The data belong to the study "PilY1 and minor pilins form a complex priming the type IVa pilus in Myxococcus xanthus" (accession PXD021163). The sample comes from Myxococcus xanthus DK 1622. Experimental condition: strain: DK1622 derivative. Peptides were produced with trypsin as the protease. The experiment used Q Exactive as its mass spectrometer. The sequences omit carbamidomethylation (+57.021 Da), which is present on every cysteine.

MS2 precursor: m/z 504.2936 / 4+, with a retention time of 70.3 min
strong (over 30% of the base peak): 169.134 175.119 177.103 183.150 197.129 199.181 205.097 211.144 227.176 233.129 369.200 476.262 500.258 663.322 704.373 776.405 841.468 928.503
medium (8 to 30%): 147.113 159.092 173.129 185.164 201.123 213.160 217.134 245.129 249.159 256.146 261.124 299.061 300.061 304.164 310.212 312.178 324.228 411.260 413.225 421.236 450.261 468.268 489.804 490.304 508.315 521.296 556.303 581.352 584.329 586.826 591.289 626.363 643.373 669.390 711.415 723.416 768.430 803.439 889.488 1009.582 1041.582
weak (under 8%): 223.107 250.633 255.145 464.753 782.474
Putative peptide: FPVLIKPTTQILYSTHR
Probability correct: 0.99
Modifications: none; Theoretical neutral mass: 2013.1411 Da; Precursor mass error: +2.1 ppm; Cleavages seen: 8 of 16; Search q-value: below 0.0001; Protein: Conserved domain protein (MXAN_2357, Q1D9U6); Species: Myxococcus xanthus; Precursor neutral mass: 2013.145 Da
What each peak is:
m/z 663.32: y5
m/z 500.26: y4
m/z 175.12: y1
m/z 776.41: y6
m/z 217.13: a2
m/z 245.13: b2
m/z 413.23: y3
m/z 310.21: PVL internal
m/z 312.18: y2
m/z 490.30: b9-H2O++
m/z 889.49: y7
m/z 250.63: y4++
Apparently also in the isolation window: YPPLLSPYLVHGR, 3+, precursor 504.62. Ions: b2 261.12, y3 369.20, y4 468.27, y5 581.35, b7 768.43, y7 841.47, y8 928.50, y9 1041.58